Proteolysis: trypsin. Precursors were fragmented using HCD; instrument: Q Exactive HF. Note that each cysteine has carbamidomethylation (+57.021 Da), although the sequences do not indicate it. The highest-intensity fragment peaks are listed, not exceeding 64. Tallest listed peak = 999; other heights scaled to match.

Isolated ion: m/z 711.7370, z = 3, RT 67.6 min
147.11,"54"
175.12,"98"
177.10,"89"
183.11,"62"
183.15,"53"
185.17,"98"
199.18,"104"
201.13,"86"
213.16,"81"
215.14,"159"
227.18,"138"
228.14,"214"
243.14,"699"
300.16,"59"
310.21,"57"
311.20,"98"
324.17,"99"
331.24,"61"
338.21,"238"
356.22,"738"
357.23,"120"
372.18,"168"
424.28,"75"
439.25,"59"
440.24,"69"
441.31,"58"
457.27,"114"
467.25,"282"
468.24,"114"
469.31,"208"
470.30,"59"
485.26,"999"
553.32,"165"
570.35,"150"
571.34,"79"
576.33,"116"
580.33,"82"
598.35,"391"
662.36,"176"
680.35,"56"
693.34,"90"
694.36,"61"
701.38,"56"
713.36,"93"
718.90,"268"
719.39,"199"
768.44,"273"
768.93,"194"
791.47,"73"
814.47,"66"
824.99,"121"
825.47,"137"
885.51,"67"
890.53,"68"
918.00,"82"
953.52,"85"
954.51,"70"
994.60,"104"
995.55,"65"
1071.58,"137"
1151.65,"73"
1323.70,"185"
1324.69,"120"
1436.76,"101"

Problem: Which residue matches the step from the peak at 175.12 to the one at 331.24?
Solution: Gap 156.12: lysine (K) with dimethylation, residue mass 156.13.

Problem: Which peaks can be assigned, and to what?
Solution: 768.44 is y14++, 718.90 is y13++, 228.14 is b2, 1323.70 is y12, 662.36 is y12++, 824.99 is y15++, 1324.69 is b14-H2O, 576.33 is y10++, 175.12 is y1, 953.52 is y18++, 918.00 is y17++, 1151.65 is y10, 791.47 is y6, 331.24 is y2, 300.16 is int(GEI), 470.30 is int(ALEK(+28.03)), 680.35 is b7-NH3

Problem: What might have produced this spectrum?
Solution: LNAGEIVIGDGGFVFALEK(+28.03)R
Assignment confidence: 90%